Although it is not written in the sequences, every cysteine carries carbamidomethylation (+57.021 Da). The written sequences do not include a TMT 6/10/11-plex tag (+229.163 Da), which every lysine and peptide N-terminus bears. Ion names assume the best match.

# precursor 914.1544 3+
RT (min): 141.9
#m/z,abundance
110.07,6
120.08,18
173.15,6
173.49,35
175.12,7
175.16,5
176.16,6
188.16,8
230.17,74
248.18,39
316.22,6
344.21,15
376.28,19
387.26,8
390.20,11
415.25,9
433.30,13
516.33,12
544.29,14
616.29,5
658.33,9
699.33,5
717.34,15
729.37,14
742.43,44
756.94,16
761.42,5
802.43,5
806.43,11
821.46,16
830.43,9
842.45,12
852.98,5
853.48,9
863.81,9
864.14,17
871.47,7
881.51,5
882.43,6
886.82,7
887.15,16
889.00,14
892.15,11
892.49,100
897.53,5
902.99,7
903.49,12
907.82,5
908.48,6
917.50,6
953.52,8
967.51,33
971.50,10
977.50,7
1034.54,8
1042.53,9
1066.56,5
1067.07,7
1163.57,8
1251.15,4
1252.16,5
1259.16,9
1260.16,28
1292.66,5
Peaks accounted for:
ion	m/z
y1	376.28
y2	433.30
y5	806.43
b1	344.21
b2	415.25
b3	544.29
b4	658.33
b5	729.37
b6	842.45
b7	971.50
b8	1042.53
b10^2	756.94
b11^2	821.46
b12^2	902.99
b13^2	967.51
y3-CH4SO	516.33
y5-CH4SO	742.43
y6-CH4SO	871.47
y7-CH4SO	1034.54
y8-CH4SO	1163.57
a1	316.22
a2	387.26
precursor-CH4SO^3	892.49
precursor-H2O^3	907.82
whole tag	230.17
b12^2 isotope	903.49
Best hit: NAENAIEALKEYEPEM(ox)GK as its M+1 isotope (0.90)
PTMs: oxidation on M16 | Chemical formula: C111[13C]12H198N25[15N]3O39S | Calculated mass: 2738.4405 Da | Share of listed intensity explained: 56% | Cleavages seen: 14 of 17 | Stretches of unproven order: L9-K10, P14-M16

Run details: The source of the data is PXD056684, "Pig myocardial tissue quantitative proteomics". The biological material was derived from Sus scrofa domesticus. Recorded for this sample: strain: Large White; material: myocardial tissue. The sample was digested using trypsin. Recorded with HCD fragmentation (instrument: Orbitrap Fusion).